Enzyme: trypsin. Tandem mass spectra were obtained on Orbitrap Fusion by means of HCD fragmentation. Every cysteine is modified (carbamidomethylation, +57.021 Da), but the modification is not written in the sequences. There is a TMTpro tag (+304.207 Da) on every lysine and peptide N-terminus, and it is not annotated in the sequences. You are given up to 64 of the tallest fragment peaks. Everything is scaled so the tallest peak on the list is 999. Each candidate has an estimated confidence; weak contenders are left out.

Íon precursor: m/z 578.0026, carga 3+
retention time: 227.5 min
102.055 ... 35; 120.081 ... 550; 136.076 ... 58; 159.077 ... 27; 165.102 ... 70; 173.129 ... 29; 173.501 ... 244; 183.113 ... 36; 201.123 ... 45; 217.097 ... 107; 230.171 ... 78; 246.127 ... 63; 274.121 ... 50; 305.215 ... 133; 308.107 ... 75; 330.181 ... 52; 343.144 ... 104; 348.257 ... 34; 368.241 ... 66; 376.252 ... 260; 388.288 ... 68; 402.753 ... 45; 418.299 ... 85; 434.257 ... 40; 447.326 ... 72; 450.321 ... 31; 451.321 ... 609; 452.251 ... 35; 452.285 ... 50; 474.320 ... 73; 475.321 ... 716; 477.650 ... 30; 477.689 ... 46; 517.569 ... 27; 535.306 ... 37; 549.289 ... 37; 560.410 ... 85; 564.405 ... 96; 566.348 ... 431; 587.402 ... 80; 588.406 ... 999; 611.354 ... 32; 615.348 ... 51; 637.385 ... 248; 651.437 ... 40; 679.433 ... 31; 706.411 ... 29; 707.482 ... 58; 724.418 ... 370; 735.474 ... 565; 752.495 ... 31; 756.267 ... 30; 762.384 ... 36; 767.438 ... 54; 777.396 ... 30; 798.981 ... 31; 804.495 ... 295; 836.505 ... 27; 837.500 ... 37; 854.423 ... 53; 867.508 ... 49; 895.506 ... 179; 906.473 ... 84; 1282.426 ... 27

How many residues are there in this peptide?
A total of 10 residues.

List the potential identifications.
  AVIFCLSADK, almost certain

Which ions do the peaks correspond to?
immonium F	120.08
int SA	159.08
int LS-CO	173.13
int LS-H2O	183.11
int LS	201.12
int CL-CO	246.13
int CL	274.12
intact tag	305.22
int FC	308.11
a1	348.26
b1	376.25
a2	447.33
y1	451.32
b2	475.32
a3	560.41
y2	566.35
b3	588.41
y3	637.39
y4-H2O	706.41
a4	707.48
y4	724.42
b4	735.47
y5	837.50
a5	867.51
b5	895.51

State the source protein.
Destrin (Dstn, Q9R0P5), residues 35 to 44.

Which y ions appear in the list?
y1, y2, y3, y4 and y5.

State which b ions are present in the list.
b1, b2, b3, b4 and b5.